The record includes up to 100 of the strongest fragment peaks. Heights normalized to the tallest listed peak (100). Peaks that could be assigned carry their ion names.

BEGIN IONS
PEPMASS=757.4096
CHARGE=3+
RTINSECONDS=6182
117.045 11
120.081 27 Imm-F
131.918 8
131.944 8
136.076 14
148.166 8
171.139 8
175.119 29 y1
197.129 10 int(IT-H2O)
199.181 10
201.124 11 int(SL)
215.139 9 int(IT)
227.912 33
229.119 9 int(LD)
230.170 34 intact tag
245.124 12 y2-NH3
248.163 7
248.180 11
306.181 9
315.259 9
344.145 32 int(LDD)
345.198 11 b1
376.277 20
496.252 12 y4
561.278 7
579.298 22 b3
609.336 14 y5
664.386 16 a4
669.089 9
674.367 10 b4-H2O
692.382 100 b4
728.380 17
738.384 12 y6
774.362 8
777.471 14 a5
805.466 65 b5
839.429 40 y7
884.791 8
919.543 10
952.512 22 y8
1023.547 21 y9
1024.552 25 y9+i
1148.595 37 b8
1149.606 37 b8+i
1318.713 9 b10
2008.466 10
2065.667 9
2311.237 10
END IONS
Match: (tmt)-DFSLILDDVAITELSFSR, confident
Modifications: a TMT 6/10/11-plex tag on the N-terminus | Calculated mass: 2269.2045 Da | Mass error: +1.1 ppm | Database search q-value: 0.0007 | Source protein: Prohibitin-2 (PHB2, Q99623) | Position in protein: 174-191 | Protein's organism: Homo sapiens | Precursor neutral mass: 2269.207 Da

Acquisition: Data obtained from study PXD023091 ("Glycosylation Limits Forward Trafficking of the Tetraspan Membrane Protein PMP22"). The specimen is from Homo sapiens. Sample details: strain: HEK293; material: cell lysate; treatment: anti-myc co-immunoprecipitation (PMP22 bait); extract: anti-myc immunoprecipitate; method: TMT 6-plex, MudPIT LC-MS/MS. Cleavage enzyme: trypsin. Fragmentation: HCD.